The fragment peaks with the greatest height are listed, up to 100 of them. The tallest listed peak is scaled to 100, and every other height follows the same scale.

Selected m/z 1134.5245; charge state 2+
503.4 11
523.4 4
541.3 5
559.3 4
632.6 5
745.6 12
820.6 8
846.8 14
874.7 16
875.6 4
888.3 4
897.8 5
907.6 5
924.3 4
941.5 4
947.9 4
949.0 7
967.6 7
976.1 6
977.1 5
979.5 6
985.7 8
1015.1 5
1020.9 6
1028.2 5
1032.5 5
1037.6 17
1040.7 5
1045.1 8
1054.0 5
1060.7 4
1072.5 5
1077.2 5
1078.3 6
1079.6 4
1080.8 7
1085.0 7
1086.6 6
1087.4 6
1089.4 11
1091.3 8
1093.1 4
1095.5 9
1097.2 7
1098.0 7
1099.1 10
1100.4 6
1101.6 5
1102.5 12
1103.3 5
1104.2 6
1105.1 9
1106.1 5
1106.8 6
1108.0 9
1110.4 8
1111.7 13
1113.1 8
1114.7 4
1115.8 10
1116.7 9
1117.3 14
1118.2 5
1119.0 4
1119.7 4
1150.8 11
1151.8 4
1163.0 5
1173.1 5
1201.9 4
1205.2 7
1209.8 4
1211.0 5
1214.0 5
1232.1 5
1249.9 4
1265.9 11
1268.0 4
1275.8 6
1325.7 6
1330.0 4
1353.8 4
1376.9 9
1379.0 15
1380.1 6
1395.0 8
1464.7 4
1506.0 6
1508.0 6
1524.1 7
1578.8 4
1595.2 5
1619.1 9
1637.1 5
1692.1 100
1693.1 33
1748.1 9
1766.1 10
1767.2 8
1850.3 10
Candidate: TSETGTPSELDLYEIEGPDSK, 99%
Modified residues: none; Molecular formula: C96H150N22O41; Theoretical neutral mass: 2267.0329 Da; Precursor error: +0.7 ppm; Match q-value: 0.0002; Precursor neutral mass: 2267.034 Da
Peak annotations:
y5: 503.4
y6: 632.6
y7: 745.6
y8: 874.7
y9: 1037.6
y10: 1150.8
y11: 1265.9
y12: 1379.0
y13: 1508.0
y15: 1692.1
y15^2: 846.8
y17: 1850.3
b13: 1395.0
b14: 1524.1
b15: 1637.1
b16: 1766.1
b6-H2O: 559.3
b10-H2O: 985.7
b13-H2O: 1376.9
b14-H2O: 1506.0
b15-H2O: 1619.1
b16-H2O: 1748.1
y8+i: 875.6
y10+i: 1151.8
y12+i: 1380.1
y15+i: 1693.1
b16+i: 1767.2

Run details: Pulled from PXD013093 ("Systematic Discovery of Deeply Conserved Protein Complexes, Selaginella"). Taxon: Selaginella moellendorffii. Sample details: run type: fraction series; material: green tissue; extract: native protein extract, size exclusion chromatography; fraction: SEC fraction 04. The sample was digested using trypsin. The data come from Orbitrap Fusion Lumos. Fragments were measured at unit resolution, so match them within 0.5 m/z.